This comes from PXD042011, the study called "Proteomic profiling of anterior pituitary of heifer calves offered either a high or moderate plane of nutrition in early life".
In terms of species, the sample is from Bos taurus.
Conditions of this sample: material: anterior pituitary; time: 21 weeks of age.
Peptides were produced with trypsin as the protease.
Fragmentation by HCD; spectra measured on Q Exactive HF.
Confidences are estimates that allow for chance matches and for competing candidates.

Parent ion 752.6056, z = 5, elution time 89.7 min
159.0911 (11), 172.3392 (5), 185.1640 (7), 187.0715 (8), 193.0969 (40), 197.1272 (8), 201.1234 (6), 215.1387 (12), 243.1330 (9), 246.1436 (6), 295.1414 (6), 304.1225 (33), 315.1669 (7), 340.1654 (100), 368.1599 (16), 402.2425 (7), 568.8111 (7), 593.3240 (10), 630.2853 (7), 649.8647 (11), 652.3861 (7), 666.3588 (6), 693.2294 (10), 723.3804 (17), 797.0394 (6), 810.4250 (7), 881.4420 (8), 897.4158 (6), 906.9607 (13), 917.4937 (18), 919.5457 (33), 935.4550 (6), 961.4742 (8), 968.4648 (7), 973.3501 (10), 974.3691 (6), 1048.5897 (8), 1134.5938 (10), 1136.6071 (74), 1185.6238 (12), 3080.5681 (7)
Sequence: ELPHLRNPDILVGENDLTALSYLHEPAVLHNLR
Assignment confidence: 90%
Alternatives: none
Modifications: none; Molecular formula: C168H268N48O50; Error: +0.3 ppm; Share of listed intensity explained: 24%; Bond coverage: 9 of 32; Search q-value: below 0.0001; From protein: Unconventional myosin-Va (MYO5A, G3MZH3); Protein positions: 58-90; Stretches of unproven order: E1-L2, P3-I10, V12-D16, T18-H24, P26-V28, L29-H30, N31-R33
Assignments:
919.5457	y8
917.4937	y16++
906.9607	b16++
215.1387	a2
1185.6238	b10
649.8647	b11++
593.3240	b10++
243.1330	b2
1048.5897	y9
402.2425	y3
652.3861	y5